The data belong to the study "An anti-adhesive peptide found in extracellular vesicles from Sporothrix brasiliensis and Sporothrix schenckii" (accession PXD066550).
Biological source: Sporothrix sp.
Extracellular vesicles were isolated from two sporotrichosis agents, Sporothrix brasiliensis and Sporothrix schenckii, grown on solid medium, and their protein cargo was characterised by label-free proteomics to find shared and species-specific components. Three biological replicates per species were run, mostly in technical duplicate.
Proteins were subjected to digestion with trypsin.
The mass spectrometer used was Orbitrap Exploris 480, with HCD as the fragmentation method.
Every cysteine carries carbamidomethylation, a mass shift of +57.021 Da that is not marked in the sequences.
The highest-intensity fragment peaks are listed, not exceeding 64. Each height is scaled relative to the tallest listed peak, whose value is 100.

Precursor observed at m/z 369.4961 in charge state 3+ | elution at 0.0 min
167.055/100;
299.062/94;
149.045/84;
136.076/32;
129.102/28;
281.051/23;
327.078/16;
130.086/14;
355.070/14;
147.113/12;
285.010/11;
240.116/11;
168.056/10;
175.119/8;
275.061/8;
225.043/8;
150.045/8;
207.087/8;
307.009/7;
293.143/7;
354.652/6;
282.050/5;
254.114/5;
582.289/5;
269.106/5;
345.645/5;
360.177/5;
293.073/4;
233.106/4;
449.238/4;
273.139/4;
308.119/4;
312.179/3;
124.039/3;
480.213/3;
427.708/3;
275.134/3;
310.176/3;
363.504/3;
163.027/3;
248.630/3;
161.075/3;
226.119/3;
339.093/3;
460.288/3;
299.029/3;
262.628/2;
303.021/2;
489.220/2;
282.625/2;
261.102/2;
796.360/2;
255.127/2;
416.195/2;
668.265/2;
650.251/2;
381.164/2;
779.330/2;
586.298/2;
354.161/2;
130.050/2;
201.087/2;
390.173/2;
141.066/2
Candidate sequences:
* GM[Oxidation]AGGMHHHR, 60%
* GMAGGM[Oxidation]HHHR, 25%
The doubt is over which residue is modified.
Matched peaks (first sequence):
b2-CH4SO+	141.066
y1+	175.119
y2+	312.179
y7++	416.195
y3+	449.238
y4+	586.298